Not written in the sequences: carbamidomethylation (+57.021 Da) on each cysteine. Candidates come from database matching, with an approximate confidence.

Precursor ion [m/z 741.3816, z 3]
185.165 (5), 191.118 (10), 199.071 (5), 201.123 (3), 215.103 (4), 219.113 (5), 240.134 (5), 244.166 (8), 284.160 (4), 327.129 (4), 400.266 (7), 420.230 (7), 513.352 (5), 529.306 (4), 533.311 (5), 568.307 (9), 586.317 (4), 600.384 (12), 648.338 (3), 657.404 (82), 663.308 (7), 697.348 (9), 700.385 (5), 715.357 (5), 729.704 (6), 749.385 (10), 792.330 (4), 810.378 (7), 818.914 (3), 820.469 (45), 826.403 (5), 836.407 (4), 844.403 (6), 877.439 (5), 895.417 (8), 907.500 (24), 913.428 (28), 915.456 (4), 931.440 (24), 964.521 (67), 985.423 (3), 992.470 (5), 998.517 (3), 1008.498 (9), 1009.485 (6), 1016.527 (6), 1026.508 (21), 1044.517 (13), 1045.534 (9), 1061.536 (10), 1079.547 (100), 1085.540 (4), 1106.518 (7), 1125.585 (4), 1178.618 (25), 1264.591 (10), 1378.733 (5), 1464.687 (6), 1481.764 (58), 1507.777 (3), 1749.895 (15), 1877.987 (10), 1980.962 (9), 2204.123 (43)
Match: ESQKLEESLVDGSYGSIRPK
Estimated confidence: confident, 99%
Could also be: nothing close
Formula: C95H156N26O35 | Monoisotopic mass: 2221.1226 Da | Mass error: +0.1 ppm | Backbone bonds with an ion: 16 of 19 | Species: Nematostella vectensis
Identified fragments:
| m/z | ion |
|---|---|
| 199.071 | b2-H2O |
| 201.123 | SL internal |
| 215.103 | VD internal |
| 244.166 | y2 |
| 327.129 | b3-H2O |
| 400.266 | y3 |
| 513.352 | y4 |
| 568.307 | b5-H2O |
| 586.317 | b5 |
| 600.384 | y5 |
| 657.404 | y6 |
| 697.348 | b6-H2O |
| 715.357 | b6 |
| 818.914 | y15 2+ |
| 820.469 | y7 |
| 826.403 | b7-H2O |
| 844.403 | b7 |
| 907.500 | y8 |
| 913.428 | b8-H2O |
| 931.440 | b8 |
| 964.521 | y9 |
| 1016.527 | a9 |
| 1026.508 | b9-H2O |
| 1044.517 | b9 |
| 1061.536 | y10-H2O |
| 1079.547 | y10 |
| 1125.585 | b10-H2O |
| 1178.618 | y11 |
| 1378.733 | y13 |
| 1507.777 | y14 |
| 1749.895 | y16 |
| 1877.987 | y17 |

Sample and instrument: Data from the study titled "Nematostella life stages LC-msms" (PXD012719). Organism(s): Nematostella vectensis. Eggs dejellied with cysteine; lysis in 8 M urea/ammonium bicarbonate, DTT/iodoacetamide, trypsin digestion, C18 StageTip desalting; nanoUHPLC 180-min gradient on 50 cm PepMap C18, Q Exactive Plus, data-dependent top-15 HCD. Proteolytic enzyme: trypsin. Fragment peaks have been charge-reduced to 1+ wherever their charge could be determined.